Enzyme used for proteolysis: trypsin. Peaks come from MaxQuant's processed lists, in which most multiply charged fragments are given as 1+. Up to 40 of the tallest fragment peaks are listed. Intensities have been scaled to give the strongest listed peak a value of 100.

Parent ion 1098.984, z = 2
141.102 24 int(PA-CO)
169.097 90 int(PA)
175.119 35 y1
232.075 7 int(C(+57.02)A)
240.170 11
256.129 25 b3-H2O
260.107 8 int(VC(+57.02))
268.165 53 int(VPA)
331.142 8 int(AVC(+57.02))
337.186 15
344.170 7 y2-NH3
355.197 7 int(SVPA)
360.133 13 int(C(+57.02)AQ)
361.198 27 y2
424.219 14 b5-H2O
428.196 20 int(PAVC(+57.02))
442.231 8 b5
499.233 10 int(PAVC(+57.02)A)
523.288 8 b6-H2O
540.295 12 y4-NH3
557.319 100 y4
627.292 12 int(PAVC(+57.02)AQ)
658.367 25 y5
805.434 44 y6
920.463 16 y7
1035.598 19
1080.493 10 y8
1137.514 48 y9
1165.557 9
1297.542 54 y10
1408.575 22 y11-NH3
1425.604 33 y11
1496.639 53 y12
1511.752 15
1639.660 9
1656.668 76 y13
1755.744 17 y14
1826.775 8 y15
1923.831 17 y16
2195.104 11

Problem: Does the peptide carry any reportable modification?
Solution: Yes, the peptide has carbamidomethylation on C7, carbamidomethylation on C10 and carbamidomethylation on C12.

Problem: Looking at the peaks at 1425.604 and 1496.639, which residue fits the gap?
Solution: A gap of 71.035 fits alanine (A), residue mass 71.037.

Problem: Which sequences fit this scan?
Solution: SSVPAVC(+57.02)AQC(+57.02)GC(+57.02)DFTPVWR, probability 0.99

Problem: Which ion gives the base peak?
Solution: m/z 557.319 is assigned as y4, that is, the last 4 residues (PVWR), charge 1+.

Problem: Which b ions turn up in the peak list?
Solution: b5.

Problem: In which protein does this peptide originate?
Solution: LOW QUALITY PROTEIN: transcriptional repressor p66-alpha (LOC118279202, A0A9R0DWX9, Spodoptera frugiperda), residues 373 to 391 (not unique: other genes encoding it, 1).